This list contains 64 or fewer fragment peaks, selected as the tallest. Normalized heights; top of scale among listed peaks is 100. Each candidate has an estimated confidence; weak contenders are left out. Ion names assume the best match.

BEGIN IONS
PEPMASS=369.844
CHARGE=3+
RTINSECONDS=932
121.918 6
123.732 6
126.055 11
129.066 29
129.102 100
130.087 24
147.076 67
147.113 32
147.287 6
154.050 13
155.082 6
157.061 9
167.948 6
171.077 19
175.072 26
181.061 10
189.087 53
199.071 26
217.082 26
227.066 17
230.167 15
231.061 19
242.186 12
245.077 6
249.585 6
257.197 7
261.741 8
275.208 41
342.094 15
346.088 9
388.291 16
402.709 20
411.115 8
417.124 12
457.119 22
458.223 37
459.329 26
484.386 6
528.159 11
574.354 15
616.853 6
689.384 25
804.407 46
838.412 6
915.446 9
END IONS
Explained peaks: y1-H2O 129.102 | y1-NH3 130.087 | a2 147.076 | y1 147.113 | b2-H2O 157.061 | b2 175.072 | int(SE-CO) 189.087 | int(SE-H2O) 199.071 | int(SE) 217.082 | int(ED-H2O) 227.066 | y4 2+ 230.167 | int(DD) 231.061 | int(LK) 242.186 | int(ED) 245.077 | y2-H2O 257.197 | y2 275.208 | int(DDD) 346.088 | y3 388.291 | y7 2+ 402.709 | int(DDDA) 417.124 | y8-H2O 2+ 458.223 | y4 459.329 | y5 574.354 | y6 689.384 | y7 804.407 | y8-H2O 915.446
Assignment: SSEDDDALKK (confident, 99%)
Modifications: none; Molecular formula: C44H74N12O21; Theoretical neutral mass: 1106.5091 Da; Matched intensity: 78%; Bond coverage: 8 of 9; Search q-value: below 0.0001; Protein match: Uncharacterized protein LOC113494451 isoform X1 (LOC113494451, A0A7E5VJY2); Taxon: Trichoplusia ni; Neutral mass: 1106.510 Da; Residues the ladder does not order: none

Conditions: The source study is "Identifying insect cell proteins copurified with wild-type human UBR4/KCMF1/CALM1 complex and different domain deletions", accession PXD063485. The sample was taken from Trichoplusia ni. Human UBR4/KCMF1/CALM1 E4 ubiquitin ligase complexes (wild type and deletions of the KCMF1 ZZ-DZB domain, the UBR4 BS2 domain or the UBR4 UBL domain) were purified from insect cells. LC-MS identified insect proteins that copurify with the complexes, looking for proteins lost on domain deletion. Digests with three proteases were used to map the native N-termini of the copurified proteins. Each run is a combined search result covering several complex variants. Proteins were proteolysed with trypsin. Instrument used: Orbitrap Exploris 480. Fragmentation used: HCD.